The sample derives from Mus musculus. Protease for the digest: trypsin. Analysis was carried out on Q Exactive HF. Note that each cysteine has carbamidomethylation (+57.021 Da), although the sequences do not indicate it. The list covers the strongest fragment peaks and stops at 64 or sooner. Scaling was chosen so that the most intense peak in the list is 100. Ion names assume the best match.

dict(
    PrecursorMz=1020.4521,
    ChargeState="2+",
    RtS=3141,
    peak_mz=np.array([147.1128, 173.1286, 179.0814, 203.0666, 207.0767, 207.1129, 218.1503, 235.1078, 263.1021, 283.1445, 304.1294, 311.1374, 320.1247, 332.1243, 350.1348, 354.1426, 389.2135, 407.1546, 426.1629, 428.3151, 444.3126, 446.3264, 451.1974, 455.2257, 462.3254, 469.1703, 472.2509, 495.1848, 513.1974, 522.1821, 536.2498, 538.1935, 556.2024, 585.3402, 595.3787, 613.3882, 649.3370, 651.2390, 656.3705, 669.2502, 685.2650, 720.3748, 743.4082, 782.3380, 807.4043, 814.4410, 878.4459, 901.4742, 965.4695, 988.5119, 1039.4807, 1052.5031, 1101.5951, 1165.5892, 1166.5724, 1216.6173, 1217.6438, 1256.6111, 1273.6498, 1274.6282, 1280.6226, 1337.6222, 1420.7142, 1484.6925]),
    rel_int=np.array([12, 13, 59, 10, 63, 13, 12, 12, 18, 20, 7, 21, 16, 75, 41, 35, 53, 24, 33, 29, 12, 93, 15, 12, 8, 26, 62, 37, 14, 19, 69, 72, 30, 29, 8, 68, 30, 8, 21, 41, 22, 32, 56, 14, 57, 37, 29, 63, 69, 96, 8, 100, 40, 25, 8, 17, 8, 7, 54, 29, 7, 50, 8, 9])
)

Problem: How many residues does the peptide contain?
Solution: The peptide is 19 residues long.

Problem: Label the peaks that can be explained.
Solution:
* 147.11 = y1
* 218.15 = y2
* 389.21 = y4
* 536.25 = y5
* 649.34 = y6
* 720.37 = y7
* 807.40 = y8
* 878.45 = y9
* 965.47 = y10
* 1052.50 = y11
* 1165.59 = y12
* 1280.62 = y13
* 1337.62 = y14
* 1484.69 = y15
* 207.08 = b1
* 354.14 = b2
* 469.17 = b3
* 556.20 = b4
* 472.25 = y5-CH4SO
* 656.37 = y7-CH4SO
* 743.41 = y8-CH4SO
* 814.44 = y9-CH4SO
* 901.47 = y10-CH4SO
* 988.51 = y11-CH4SO
* 1101.60 = y12-CH4SO
* 1216.62 = y13-CH4SO
* 1420.71 = y15-CH4SO
* 538.19 = b4-H2O
* 685.27 = b5-H2O
* 179.08 = a1
* 203.07 = int(DS)
* 207.11 = int(SF-CO)
* 235.11 = int(SF)
* 263.10 = int(FD)
* 320.12 = int(FGD)
* 332.12 = int(FDS-H2O)
* 350.13 = int(FDS)
* 407.15 = int(DSFG)

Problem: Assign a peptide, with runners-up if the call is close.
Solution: (carb)-YFDSFGDLSSASAIM(ox)GNAK
Certainty: fairly confident

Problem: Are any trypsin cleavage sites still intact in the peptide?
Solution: None present.

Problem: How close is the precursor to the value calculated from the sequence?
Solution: theoretical_mz=1020.4544; error=-2.2 ppm.

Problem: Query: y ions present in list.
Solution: y1, y2, y4, y5, y6, y7, y8, y9, y10, y11, y12, y13, y14 and y15.

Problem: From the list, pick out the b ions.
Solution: b1, b2, b3 and b4.